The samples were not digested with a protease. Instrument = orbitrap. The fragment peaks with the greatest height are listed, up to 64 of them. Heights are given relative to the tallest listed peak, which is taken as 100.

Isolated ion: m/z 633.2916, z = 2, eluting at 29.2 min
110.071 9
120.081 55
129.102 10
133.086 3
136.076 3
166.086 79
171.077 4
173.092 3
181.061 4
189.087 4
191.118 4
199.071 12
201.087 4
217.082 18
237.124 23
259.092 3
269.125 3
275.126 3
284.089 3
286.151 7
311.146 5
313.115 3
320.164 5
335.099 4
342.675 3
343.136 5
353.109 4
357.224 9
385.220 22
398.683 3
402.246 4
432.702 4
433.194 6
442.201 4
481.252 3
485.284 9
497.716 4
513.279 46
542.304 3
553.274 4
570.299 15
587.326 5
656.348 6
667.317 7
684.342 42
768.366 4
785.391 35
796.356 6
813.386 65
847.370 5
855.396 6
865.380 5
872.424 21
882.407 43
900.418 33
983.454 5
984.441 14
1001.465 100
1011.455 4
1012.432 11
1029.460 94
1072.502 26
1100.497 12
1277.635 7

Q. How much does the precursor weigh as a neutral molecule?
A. 1264.569 Da, obtained as 2 × (m/z − 1.00728).

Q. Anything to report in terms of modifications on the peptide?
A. No.

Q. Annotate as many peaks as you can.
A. y1 at 166.09; y2 at 237.12; b2 at 286.15; b3 at 385.22; b4 at 513.28; b5 at 570.30; b6 at 684.34; b6^2+ at 342.68; b7 at 813.39; b8 at 900.42; b9 at 1029.46; b10 at 1100.50; b2-NH3 at 269.13; b5-NH3 at 553.27; b6-NH3 at 667.32; b7-NH3 at 796.36; b7-NH3^2+ at 398.68; b8-H2O at 882.41; b8-NH3^2+ at 442.20; b9-H2O at 1011.46; b9-NH3 at 1012.43; a3 at 357.22; a4 at 485.28; a5 at 542.30; a6 at 656.35; a7 at 785.39; a8 at 872.42; a9 at 1001.47; a10 at 1072.50; int. EA-CO at 173.09; int. ES-CO at 189.09; int. ES-H2O at 199.07; int. EA at 201.09; int. ES at 217.08; imm. F at 120.08

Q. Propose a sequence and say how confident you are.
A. REVQGNESEAF (99%)

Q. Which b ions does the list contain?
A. b2, b3, b4, b5, b6, b7, b8, b9 and b10.

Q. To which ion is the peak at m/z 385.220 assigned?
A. The ion b3 accounts for m/z 385.220: the first 3 residues (REV), charge 1+.

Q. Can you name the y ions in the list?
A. y1 and y2.